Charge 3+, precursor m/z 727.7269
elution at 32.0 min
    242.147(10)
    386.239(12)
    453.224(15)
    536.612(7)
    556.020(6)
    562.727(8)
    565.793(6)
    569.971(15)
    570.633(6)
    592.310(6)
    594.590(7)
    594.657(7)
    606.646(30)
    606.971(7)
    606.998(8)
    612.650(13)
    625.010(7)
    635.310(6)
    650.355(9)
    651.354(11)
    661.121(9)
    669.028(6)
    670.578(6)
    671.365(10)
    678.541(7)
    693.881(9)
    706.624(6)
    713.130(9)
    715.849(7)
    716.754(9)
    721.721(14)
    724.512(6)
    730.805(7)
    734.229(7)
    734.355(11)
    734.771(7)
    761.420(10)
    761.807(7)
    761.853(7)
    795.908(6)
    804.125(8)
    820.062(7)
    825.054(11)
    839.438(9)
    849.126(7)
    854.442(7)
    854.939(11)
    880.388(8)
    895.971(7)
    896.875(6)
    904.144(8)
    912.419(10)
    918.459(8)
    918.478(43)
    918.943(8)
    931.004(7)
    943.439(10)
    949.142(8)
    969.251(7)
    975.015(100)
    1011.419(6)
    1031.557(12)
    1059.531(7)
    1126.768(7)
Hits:
1. GKSLPFGVQSTQRGYTQLLT, probability 90%
Modified residues: none
Chemical formula: C97H157N27O30
Bonds covered: 7 of 19
Precursor neutral mass: 2180.159 Da
Order not fixed by the main ion series: G1-L4, F6-R13, G14-T16
Fragment ions: 975.015 -> b18^2, 918.478 -> b17^2, 721.721 -> precursor-18^3, 386.239 -> b4, 1031.557 -> b19^2, 854.939 -> b16^2 13C, 242.147 -> b5^2, 693.881 -> b13^2, 854.442 -> b16^2

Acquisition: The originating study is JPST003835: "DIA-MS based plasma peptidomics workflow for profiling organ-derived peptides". The material is from Mus musculus. Experimental condition: material: pancreas; extract: endogenous peptide extract. Sample preparation did not include digestion with a protease. Tandem mass spectra were obtained on timsTOF HT.